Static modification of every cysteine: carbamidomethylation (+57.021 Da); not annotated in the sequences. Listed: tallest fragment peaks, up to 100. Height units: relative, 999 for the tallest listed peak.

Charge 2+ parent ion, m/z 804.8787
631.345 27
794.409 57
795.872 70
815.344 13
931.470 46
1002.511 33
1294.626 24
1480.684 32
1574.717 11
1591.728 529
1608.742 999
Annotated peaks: 631.345 (y(6)), 794.409 (y(7) +Y), 931.470 (y(8) +H), 1002.511 (y(9) +A), 1294.626 (y(11) +YE), 1480.684 (y(12) +W), 815.344 (b(6)), 795.872 (prec-18^2+), 1608.742 (prec)
Putative peptide: QWYEAHYGTQLGR (0.99)
PTMs: none | Elemental formula: C73H101N21O21 | Monoisotopic mass: 1607.7481 Da | Precursor error: -3.3 ppm | Share of listed intensity explained: 71% | Bonds covered: 6 of 12 | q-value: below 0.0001 | Protein match: 40S ribosomal protein S8 (PDIGIT_LOCUS12722, A0A9W4XVM4)

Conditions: The sample was obtained from Periconia digitata. Recorded for this sample: strain: Y3 (CNCM I-4278); material: mycelium. The protease here was trypsin. Instrument used: timsTOF Pro.